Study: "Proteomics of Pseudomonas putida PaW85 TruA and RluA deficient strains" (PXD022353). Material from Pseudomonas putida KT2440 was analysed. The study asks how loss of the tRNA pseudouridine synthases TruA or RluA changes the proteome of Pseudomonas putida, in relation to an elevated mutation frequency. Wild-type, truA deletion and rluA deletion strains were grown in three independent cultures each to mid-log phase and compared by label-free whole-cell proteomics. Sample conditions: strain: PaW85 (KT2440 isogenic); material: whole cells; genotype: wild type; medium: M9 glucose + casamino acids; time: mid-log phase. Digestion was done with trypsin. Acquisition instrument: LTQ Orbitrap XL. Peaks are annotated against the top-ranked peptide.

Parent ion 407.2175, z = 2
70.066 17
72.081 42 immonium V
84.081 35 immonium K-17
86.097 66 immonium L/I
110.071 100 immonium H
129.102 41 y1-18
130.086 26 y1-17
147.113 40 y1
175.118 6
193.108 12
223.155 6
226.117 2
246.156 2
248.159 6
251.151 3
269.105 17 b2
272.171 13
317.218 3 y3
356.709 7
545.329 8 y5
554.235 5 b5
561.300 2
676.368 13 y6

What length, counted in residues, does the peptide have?
7 residues long.

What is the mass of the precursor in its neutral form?
812.420 Da, found by subtracting 1.00728 from the m/z and multiplying the difference by 2.

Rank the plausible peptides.
HMVEGLK (99%)

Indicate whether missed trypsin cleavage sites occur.
Missed cleavages: none.

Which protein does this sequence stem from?
AMP nucleosidase (PP_3662, Q88GQ6), residues 330 to 336.